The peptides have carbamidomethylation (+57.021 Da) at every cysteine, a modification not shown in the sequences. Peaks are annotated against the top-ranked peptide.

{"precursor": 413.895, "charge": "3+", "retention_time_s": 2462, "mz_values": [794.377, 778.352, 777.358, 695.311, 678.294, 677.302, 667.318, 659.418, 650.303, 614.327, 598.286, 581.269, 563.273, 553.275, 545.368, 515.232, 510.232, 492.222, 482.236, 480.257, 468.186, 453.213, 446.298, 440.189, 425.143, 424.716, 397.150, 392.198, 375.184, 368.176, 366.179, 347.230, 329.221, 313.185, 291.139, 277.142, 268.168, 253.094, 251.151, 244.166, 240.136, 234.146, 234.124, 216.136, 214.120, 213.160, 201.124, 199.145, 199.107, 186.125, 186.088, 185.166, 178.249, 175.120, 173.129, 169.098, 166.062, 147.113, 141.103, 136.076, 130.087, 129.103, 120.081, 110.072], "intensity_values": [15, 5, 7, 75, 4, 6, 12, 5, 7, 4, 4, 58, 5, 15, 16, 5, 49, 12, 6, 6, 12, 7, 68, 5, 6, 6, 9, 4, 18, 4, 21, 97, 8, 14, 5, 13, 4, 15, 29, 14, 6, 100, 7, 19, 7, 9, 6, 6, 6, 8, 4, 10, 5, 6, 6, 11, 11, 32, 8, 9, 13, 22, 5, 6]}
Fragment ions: y1 at 147.113, y2 at 234.146, y3 at 347.230, y4 at 446.298, y5 at 545.368, y6 at 659.418, b2 at 251.151, b3 at 366.179, b4 at 453.213, b5 at 510.232, b6 at 581.269, b6++ at 291.139, b7 at 695.311, b8 at 794.377, y1-H2O at 129.103, y1-NH3 at 130.087, y2-H2O at 216.136, y3-H2O at 329.221, b5-H2O at 492.222, b7-H2O at 677.302, b7-NH3 at 678.294, b8-NH3 at 777.358, a5 at 482.236, a6 at 553.275, a7 at 667.318, int(LS-CO) at 173.129, int(VL-CO) at 185.166, int(AN) at 186.088, int(NV-CO) at 186.125, int(VV) at 199.145, int(LS) at 201.124, int(VL) at 213.160, int(NV) at 214.120, int(HD) at 253.094, int(HDSG) at 397.150, imm H at 110.072
Candidate: IHDSGANVVLSK - confident
Chemical formula: C53H90N16O18; Bond coverage: 10 of 11; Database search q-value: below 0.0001; Protein match: T-complex protein 1 subunit eta (cct-7, Q9TZS5); Protein's organism: Caenorhabditis elegans; Observed mass: 1238.663 Da; Order taken from the database: I1-H2

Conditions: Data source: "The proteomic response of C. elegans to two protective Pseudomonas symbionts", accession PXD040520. Sample species: Caenorhabditis elegans. The protease used was trypsin. Spectra from Orbitrap Fusion Lumos, fragmentation method HCD.